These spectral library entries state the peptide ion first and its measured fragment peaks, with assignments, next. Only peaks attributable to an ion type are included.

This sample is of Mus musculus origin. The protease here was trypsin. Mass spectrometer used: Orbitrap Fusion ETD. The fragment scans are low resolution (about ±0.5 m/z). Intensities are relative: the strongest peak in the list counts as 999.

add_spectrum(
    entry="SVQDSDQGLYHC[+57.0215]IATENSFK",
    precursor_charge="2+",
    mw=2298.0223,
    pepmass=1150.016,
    mz_values=np.array([1069.3,796.3,1539.6,1540.6,1503.6,1369.5,1206.4,1207.4,909.4,1574.6,725.4,1230.5]),
    intensity_values=np.array([999,553,545,512,492,485,479,447,320,298,292,209]),
    ann=["y9","y7","y13","y13+i","b13","y11","y10","y10+i","y8","b14","y6","b11"]
)
Est. probability: 0.99

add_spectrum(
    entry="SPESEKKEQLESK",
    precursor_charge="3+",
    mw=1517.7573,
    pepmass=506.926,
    mz_values=np.array([501.1,495.4,478.1,668.1,476.3,234.2,603.4,431.4,716.7,733.5]),
    intensity_values=np.array([999,886,813,432,382,261,254,171,133,130]),
    ann=["parent-H2O^3","y8^2","y12^3","y11^2","y4","y2","y10^2","y7^2","y12^2","y6"]
)
Est. probability: 0.99

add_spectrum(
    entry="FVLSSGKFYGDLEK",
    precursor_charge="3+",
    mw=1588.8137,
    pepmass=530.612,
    mz_values=np.array([672.5,616.0,219.1,247.1,572.5,722.0,516.3,561.2]),
    intensity_values=np.array([999,176,81,76,41,37,28,25]),
    ann=["y12^2","y11^2","a2","b2","y10^2","y13^2","b5-H2O","y5"]
)
Est. probability: 0.99